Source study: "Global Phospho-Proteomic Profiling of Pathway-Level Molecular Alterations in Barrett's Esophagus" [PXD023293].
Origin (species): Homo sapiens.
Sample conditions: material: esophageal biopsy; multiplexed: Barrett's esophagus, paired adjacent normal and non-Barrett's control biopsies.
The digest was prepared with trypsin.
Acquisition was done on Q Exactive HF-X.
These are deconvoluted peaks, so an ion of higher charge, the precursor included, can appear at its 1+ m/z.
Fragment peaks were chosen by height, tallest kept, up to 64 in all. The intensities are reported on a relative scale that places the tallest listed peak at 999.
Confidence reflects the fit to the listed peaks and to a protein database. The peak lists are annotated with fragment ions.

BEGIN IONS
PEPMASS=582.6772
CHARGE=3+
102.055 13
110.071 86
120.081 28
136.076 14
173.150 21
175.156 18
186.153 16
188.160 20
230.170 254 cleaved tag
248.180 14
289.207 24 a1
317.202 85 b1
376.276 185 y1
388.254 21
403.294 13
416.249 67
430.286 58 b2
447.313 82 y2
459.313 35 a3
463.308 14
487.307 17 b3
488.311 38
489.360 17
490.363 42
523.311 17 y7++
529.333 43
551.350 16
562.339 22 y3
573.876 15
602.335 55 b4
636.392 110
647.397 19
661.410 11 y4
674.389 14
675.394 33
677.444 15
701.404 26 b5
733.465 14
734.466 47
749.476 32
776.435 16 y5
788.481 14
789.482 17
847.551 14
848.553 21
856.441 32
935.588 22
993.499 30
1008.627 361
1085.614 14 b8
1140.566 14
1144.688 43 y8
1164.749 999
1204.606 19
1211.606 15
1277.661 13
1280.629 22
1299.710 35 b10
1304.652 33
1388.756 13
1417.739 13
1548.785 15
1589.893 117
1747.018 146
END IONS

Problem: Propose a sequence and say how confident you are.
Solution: (tmt)-SLGDVLRDVDAK(tmt)
Conf.: firm, 99%